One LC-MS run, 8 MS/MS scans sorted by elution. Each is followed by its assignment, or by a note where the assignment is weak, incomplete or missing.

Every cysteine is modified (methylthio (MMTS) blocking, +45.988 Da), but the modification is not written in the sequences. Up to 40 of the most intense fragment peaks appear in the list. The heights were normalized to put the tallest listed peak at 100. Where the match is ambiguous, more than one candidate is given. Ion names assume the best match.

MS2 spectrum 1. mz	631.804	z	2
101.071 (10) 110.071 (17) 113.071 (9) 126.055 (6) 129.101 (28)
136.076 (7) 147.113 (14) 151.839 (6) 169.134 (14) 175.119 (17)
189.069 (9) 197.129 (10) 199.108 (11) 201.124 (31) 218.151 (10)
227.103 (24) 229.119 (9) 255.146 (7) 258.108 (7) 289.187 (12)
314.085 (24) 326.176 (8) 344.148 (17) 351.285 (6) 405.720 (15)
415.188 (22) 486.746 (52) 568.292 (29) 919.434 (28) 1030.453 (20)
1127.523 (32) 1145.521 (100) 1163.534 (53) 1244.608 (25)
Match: no reliable match

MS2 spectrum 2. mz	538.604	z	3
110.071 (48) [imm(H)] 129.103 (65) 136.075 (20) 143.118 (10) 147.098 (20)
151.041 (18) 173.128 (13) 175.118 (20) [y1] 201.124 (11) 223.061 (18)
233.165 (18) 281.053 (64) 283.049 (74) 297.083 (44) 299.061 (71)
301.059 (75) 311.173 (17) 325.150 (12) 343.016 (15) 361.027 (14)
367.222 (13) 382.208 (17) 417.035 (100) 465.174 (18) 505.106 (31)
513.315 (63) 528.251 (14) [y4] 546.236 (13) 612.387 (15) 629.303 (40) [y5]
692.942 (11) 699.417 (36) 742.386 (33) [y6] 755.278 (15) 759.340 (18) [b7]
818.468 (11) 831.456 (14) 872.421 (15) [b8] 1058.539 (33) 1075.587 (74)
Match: TDKEPMGILTSEHR
Match confidence: 0.85

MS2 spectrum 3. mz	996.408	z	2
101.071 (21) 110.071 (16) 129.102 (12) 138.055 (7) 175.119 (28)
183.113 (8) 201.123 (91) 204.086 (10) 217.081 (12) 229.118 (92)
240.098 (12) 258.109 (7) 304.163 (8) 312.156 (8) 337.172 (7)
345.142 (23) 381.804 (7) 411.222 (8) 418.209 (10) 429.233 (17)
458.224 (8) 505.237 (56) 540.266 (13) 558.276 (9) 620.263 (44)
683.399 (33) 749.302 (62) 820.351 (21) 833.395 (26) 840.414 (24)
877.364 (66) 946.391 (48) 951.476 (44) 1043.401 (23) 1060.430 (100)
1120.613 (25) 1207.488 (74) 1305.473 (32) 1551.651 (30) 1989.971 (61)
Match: none found

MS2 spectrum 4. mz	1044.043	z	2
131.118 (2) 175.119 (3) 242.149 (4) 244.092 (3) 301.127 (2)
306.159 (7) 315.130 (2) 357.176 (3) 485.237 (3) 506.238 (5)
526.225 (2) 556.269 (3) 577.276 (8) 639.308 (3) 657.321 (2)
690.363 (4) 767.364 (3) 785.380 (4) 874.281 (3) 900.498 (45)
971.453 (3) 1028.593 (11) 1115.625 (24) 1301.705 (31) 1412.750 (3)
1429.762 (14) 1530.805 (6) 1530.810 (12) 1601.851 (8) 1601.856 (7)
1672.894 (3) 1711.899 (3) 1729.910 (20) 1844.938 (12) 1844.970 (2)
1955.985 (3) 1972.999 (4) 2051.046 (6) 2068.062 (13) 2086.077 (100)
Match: no confident match
Part of the spectrum fits: LQDGAATQWSKPLLAAEMR [z=2] - 175.12 = y1 | 242.15 = b2 | 306.16 = y2 | 357.18 = b3 | 485.24 = b5 | 506.24 = y4 | 556.27 = b6 | 577.28 = y5 | 657.32 = b7 | 690.36 = y6 | 785.38 = b8 | 900.50 = y8 | 971.45 = b9 | 1028.59 = y9 | 1115.63 = y10 | 1301.71 = y11 | 1429.76 = y12 | 1530.81 = y13 | 1601.85 = y14 | 1672.89 = y15 | 1729.91 = y16 | 1844.94 = y17 | 1973.00 = y18

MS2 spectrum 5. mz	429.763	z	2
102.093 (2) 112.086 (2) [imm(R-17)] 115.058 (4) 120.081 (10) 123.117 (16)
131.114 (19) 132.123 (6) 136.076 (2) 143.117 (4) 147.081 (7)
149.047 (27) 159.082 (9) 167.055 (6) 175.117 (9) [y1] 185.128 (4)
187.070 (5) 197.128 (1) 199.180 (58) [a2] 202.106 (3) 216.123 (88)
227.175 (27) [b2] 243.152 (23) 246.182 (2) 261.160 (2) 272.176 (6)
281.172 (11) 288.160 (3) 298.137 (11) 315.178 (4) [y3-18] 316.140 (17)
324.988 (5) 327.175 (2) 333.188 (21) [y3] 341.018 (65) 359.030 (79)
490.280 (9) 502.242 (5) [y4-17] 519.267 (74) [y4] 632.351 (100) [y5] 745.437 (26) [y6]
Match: LLIWTGR
Match confidence: 0.90

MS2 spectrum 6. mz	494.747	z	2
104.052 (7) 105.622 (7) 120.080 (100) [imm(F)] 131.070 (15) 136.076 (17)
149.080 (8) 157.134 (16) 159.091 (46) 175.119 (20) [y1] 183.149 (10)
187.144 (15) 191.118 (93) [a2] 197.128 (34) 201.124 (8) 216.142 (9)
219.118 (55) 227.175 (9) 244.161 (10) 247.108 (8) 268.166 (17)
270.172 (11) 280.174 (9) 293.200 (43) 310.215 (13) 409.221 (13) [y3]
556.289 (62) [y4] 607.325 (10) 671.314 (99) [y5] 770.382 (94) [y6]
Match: AFVDFFSR
Match confidence: 0.95

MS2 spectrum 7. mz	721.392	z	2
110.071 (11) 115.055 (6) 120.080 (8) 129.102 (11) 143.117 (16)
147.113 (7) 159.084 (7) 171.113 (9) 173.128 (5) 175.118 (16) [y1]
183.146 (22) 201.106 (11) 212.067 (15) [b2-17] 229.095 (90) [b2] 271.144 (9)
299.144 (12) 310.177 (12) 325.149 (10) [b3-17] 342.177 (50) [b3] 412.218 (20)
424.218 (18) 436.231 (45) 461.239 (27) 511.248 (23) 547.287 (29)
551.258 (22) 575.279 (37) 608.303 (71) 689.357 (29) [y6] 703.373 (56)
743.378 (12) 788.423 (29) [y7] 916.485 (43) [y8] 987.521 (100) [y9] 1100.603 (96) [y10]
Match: NNILAQVLDQSAR
Match confidence: 0.99

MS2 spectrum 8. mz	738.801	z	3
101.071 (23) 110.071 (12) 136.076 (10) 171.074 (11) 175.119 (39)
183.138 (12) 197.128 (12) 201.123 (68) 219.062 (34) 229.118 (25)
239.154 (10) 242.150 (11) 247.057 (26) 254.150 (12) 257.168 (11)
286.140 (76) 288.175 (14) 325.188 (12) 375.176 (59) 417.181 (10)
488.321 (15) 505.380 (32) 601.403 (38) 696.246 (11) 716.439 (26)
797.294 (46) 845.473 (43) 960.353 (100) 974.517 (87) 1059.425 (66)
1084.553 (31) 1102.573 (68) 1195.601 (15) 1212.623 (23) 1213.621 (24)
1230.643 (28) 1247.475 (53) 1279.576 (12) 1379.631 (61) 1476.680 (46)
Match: unidentified
Part of the spectrum fits: DIGMVYTEQCDR [z=2] - 175.12 = y1 | 229.12 = b2 | 286.14 = b3 | 417.18 = b4 | 696.25 = y5 | 797.29 = y6 | 960.35 = y7 | 1059.43 = y8

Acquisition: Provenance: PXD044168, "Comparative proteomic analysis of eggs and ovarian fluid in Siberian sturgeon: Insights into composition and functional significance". Species of origin: Acipenser baerii. Digested with trypsin. These spectra were measured on Orbitrap Exploris 480.